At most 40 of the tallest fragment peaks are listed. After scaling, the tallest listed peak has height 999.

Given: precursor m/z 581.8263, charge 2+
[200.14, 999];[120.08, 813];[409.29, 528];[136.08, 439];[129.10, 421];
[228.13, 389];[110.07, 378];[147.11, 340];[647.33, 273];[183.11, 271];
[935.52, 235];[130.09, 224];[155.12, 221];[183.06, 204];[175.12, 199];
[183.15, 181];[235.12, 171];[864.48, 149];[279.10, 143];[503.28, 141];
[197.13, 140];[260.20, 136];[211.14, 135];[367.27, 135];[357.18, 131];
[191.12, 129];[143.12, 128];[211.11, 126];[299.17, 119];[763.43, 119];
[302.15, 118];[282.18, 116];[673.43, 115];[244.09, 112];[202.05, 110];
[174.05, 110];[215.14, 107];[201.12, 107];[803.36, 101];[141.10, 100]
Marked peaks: 147.11 = y1 +K; 260.20 = y2 +L; 503.28 = y4 +NE; 763.43 = y6 +FI; 864.48 = y7 +T; 935.52 = y8 +A; 228.13 = b2 +NL; 299.17 = b3 +A; 129.10 = y1-H2O; 130.09 = y1-NH3; 211.11 = b2-NH3; 200.14 = a2; 244.09 = int NE; 357.18 = int INE; 120.08 = imm(F)
Assignment: NLATFINELK (prob. 0.99)
Molecular formula: C53H87N13O16 | Error: -1.1 ppm | Neutral mass: 1161.638 Da | Specificity: one end was not made by the enzyme

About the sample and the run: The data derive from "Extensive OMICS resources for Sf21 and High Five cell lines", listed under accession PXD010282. Species listed for the study: Spodoptera frugiperda and Trichoplusia ni. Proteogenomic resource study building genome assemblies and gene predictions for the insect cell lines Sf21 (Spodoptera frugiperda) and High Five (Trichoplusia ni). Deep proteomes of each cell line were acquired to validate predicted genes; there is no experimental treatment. Conditions of this sample: strain: Sf21; material: cells; extract: tryptic peptides, high pH reversed-phase prefractionated; method: MaxQuant Andromeda peak list, HCD FTMS. Cleaved with trypsin. Multiply charged fragments may be listed at their singly charged m/z, since the data were charge-deconvoluted.